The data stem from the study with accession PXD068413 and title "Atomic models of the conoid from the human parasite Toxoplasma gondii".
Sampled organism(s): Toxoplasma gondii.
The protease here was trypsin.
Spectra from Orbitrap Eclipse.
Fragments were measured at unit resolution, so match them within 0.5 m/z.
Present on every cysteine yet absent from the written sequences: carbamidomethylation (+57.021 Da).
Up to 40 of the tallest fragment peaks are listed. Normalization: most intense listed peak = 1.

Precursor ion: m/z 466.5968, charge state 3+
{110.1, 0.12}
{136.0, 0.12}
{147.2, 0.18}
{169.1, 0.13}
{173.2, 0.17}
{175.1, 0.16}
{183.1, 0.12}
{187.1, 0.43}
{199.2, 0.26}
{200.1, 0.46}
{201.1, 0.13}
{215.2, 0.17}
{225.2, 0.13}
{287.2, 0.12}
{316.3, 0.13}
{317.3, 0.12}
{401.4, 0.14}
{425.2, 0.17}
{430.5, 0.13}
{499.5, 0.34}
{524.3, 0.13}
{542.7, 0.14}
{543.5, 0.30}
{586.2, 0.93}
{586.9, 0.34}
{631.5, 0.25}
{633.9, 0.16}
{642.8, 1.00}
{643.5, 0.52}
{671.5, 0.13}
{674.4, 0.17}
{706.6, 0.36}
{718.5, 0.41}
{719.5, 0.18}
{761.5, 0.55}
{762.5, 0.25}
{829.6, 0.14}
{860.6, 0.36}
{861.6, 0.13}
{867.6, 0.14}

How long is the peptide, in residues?
Its length is 13 residues.

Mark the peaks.
175.1 y1
674.4 y6
761.5 y7
860.6 y8
542.7 y10^2
642.8 y12^2
633.9 y12-H2O^2
173.2 a2
401.4 y3 or b4
499.5 y9^2 or b10^2
110.1 immonium H
762.5 y7+i
861.6 y8+i

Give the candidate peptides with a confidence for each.
- LSLSHVSTGDLLR, 0.99

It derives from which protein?
Adenylate kinase superfamily protein (TGME49_258640, S8F768), residues 293 to 305.

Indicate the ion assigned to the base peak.
Identity of m/z 642.8: y12^2 - the last 12 residues (SLSHVSTGDLLR), charge 2+.

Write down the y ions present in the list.
y1, y6, y7, y8, y10 and y12.